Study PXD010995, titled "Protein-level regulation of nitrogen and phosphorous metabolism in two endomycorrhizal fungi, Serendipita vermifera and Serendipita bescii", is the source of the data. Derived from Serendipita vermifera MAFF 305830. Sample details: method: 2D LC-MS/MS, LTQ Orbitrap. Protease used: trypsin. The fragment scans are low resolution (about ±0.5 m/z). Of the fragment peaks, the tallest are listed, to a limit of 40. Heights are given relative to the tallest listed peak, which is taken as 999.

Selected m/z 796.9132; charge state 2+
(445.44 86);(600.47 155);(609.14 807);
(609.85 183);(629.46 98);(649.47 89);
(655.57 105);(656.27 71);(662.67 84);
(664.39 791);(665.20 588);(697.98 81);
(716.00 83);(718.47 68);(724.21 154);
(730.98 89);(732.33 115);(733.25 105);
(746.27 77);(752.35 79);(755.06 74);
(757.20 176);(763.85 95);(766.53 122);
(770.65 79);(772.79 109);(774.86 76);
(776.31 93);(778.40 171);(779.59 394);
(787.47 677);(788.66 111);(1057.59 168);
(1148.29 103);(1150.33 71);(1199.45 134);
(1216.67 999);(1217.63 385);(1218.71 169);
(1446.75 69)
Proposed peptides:
#1 TFQPC[+57.0215]SDKALANLK | near certain
Modified residues: carbamidomethylation on C5; Elemental formula: C69H113N19O22S; Calculated monoisotopic mass: 1591.8028 Da; Mass error: +5.7 ppm; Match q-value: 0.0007; Source protein: Glucoamylase (M408DRAFT_328496, A0A0C2WVD7); Protein positions: 356-369; Organism: Serendipita vermifera
Peak identities: 445.44: y4 | 609.14: y11^2+ | 629.46: y6 | 746.27: y13^2+ | 757.20: y7 | 787.47: prec-H2O^2+ | 1148.29: b10 | 1199.45: y11-NH3 | 1216.67: y11 | 1217.63: y11 iso1 | 1446.75: b13